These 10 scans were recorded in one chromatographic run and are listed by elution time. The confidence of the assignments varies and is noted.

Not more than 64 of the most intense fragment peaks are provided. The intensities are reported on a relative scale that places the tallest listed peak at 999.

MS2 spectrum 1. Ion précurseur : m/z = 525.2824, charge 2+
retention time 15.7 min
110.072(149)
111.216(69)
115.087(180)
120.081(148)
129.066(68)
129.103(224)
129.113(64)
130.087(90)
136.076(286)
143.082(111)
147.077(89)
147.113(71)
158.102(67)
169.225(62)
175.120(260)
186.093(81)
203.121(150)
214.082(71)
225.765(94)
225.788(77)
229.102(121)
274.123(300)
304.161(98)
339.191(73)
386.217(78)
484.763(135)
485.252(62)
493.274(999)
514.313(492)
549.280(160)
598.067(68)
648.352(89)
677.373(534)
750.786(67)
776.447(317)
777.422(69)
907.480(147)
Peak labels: y(1) = 147.113, y(4) = 514.313, y(5) = 677.373, y(5)(2+) = 339.191, y(6) = 776.447, y(7) = 907.480, b(2) = 143.082, b(3) = 274.123, y(1)-H2O = 129.103, y(1)-NH3 = 130.087, a(2) = 115.087, immonium R = 129.113, immonium Y = 136.076
Proposed peptide: AAMVYPNRK
Estimated confidence: 90%
Other possibilities: none close

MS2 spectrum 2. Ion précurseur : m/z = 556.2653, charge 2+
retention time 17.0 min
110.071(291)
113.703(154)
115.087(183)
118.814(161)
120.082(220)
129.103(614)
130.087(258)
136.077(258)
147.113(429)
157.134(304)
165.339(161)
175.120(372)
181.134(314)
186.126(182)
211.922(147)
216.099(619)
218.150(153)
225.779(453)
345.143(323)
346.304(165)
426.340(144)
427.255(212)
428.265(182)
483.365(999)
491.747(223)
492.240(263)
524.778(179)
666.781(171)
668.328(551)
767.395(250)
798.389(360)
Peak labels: y(1) = 147.113, y(2) = 218.150, y(6) = 668.328, y(7) = 767.395, b(2) = 216.099, b(3) = 345.143, y(1)-H2O = 129.103, y(1)-NH3 = 130.087, immonium Y = 136.077
Proposed peptide: TNEVTGEYAK
Estimated confidence: 90%
Other possibilities: none close

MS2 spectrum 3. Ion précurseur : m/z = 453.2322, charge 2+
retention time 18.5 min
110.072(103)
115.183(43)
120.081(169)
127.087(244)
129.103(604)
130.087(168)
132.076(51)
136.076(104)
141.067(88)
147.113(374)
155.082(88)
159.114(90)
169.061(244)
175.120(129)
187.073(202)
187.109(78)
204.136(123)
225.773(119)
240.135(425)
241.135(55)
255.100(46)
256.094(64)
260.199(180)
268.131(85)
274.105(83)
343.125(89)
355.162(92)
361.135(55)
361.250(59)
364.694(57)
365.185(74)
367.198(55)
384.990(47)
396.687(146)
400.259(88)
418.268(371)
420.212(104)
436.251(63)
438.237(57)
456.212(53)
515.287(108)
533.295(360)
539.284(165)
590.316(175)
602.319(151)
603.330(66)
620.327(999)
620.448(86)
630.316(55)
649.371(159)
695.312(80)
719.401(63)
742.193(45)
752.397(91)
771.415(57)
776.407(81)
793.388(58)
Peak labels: y(1) = 147.113, y(4) = 420.212, y(5) = 533.295, y(7) = 719.401, y(8) = 776.407, b(2) = 187.073, b(3) = 274.105, b(7) = 630.316, y(1)-H2O = 129.103, y(1)-NH3 = 130.087, y(5)-H2O = 515.287, b(2)-H2O = 169.061, b(3)-H2O = 256.094, b(4)-H2O = 355.162, a(7) = 602.319
Proposed peptide: EGSVLGSEK
Estimated confidence: 95%
Other possibilities: none close

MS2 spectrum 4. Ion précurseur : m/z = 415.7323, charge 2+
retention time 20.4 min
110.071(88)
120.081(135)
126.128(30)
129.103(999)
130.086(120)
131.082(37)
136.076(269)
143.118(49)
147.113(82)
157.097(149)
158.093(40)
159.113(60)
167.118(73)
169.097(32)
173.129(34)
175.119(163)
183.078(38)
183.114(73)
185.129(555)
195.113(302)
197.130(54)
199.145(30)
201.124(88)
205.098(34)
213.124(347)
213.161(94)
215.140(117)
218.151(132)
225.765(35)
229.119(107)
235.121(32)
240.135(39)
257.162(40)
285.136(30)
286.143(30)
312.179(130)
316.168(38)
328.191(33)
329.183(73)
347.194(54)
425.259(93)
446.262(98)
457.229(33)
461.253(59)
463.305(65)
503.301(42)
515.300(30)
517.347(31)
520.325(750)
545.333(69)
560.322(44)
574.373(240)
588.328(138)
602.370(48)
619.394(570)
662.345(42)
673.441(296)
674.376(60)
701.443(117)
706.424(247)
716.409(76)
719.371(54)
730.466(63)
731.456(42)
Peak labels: y(1) = 147.113, y(2) = 218.151, y(3) = 347.194, y(4) = 446.262, y(5) = 545.333, y(6) = 674.376, b(2) = 157.097, b(3) = 286.143, y(1)-NH3 = 130.086, y(2)-NH3 = 201.124, y(3)-H2O = 329.183, a(2) = 129.103, internal-VEV = 328.191, internal-EVVE = 457.229
Proposed peptide: GVEVVEAK
Estimated confidence: 95%
Other possibilities: none close

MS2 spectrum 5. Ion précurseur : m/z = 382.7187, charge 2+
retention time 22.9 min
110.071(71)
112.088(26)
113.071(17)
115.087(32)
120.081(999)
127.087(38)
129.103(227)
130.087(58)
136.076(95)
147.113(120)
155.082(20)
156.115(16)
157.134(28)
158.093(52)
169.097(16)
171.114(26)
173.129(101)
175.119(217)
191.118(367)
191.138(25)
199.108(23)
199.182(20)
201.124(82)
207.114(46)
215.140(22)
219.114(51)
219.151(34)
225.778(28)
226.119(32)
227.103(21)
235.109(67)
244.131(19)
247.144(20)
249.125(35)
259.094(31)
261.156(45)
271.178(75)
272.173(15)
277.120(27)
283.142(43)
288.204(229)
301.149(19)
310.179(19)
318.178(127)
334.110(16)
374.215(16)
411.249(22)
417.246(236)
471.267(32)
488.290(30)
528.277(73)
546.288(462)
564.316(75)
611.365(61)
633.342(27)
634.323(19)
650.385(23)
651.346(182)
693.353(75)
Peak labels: y(1) = 147.113, y(2) = 261.156, y(3) = 318.178, y(4) = 417.246, y(5) = 564.316, y(6) = 651.346, b(2) = 201.124, y(1)-H2O = 129.103, y(1)-NH3 = 130.087, y(2)-NH3 = 244.131, y(3)-NH3 = 301.149, y(6)-H2O = 633.342, y(6)-NH3 = 634.323, a(2) = 173.129, internal-SF-CO = 207.114, internal-FV-CO = 219.151, internal-SF = 235.109, internal-FV = 247.144, immonium F = 120.081
Proposed peptide: ISFVGNK
Estimated confidence: 98%
Other possibilities: none close

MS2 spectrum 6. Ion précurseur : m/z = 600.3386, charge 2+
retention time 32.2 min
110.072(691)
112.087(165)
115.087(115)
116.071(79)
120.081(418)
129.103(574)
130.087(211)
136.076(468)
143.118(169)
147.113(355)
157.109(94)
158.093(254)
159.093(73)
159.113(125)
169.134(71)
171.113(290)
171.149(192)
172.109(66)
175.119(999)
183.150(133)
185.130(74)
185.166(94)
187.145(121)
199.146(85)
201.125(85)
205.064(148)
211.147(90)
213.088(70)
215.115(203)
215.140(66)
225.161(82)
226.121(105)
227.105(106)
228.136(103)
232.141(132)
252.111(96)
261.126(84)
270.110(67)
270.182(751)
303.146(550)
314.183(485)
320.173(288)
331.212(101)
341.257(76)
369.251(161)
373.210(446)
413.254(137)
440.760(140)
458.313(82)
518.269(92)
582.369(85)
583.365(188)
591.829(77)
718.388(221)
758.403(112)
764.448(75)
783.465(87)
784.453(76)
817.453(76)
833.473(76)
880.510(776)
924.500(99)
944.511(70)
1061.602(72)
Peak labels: y(1) = 175.119, y(2) = 232.141, y(7) = 783.465, y(8) = 880.510, y(8)(2+) = 440.760, b(2) = 320.173, b(5)(2+) = 314.183, b(6) = 758.403, y(1)-H2O = 157.109, y(1)-NH3 = 158.093, y(2)-NH3 = 215.115, b(2)-NH3 = 303.146, precursor-NH3(2+) = 591.829, immonium R-NH3 = 112.087, immonium Y = 136.076
Proposed peptide: YRPPIMPIGR
Estimated confidence: 85%
Other possibilities: another sequence or form (15%)

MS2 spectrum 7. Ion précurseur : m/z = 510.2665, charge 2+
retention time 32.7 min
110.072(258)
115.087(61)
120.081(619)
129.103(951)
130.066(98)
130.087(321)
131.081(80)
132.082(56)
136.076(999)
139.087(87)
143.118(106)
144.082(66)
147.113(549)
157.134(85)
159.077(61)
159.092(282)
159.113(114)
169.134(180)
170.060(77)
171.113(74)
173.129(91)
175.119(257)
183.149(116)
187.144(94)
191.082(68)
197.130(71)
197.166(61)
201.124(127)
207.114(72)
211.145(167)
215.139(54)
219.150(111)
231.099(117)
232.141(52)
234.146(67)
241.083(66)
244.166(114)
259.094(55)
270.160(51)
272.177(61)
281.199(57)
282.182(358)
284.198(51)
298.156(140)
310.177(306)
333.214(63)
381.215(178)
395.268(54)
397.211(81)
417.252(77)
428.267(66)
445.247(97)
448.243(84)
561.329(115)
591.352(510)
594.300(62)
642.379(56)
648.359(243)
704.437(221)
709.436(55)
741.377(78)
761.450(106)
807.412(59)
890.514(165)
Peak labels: y(1) = 147.113, y(3) = 333.214, y(4) = 448.243, y(5) = 561.329, y(6) = 648.359, y(7) = 761.450, b(2) = 259.094, y(1)-H2O = 129.103, y(1)-NH3 = 130.087, b(2)-H2O = 241.083, a(2) = 231.099
Proposed peptide: EELSLDSVK
Estimated confidence: 95%
Other possibilities: none close

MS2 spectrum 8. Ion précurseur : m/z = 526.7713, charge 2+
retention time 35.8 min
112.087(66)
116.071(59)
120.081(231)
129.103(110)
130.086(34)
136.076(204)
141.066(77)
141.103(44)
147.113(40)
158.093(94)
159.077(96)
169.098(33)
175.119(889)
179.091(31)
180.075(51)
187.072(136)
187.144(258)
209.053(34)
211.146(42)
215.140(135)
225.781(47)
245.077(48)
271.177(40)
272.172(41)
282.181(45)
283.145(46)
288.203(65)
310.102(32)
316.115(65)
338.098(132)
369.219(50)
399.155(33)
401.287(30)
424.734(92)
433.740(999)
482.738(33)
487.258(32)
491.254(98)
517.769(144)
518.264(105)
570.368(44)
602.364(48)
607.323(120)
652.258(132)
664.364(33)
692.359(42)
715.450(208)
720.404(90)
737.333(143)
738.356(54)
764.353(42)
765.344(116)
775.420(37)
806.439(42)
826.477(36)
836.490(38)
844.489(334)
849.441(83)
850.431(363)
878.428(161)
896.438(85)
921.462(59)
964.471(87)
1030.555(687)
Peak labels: y(1) = 175.119, y(2) = 288.203, y(3) = 401.287, y(5) = 602.364, y(7) = 896.438, b(5) = 652.258, b(6) = 765.344, b(7) = 878.428, y(1)-NH3 = 158.093, y(2)-NH3 = 271.177, a(7) = 850.431, precursor-H2O(2+) = 517.769, precursor-NH3(2+) = 518.264, immonium R-NH3 = 112.087
Proposed peptide: RM(ox)M(ox)NSLLR
Estimated confidence: 75%
Other possibilities: another sequence or form (25%)

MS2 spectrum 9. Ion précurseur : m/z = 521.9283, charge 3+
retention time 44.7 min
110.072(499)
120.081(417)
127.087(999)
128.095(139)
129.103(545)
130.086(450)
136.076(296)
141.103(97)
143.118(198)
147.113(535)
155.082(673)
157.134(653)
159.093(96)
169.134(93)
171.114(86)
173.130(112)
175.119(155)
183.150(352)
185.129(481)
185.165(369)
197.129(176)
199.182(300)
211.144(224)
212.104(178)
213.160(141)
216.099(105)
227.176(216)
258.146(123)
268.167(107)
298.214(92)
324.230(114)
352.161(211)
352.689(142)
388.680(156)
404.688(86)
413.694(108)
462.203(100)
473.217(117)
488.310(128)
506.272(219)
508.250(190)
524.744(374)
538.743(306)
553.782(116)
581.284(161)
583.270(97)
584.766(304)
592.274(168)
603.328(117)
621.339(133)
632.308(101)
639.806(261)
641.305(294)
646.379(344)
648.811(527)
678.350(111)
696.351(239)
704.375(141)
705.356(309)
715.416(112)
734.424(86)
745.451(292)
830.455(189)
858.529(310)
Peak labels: y(1) = 147.113, b(2) = 258.146, b(6)(2+) = 388.680, y(1)-H2O = 129.103, y(1)-NH3 = 130.086
Proposed peptide: EKELEM(ox)QREDLK
Estimated confidence: 30%
Other possibilities: another sequence or form (70%)

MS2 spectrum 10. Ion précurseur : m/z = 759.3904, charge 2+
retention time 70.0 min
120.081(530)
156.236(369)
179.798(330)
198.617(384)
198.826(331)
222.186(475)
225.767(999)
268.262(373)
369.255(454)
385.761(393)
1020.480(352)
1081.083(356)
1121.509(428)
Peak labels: y(8) = 1020.480, b(3) = 369.255
Proposed peptide: RLVESTNEEERR
Estimated confidence: 40%
Other possibilities: another sequence or form (60%)

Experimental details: Proteolysis was carried out with trypsin. The method of fragmentation was HCD.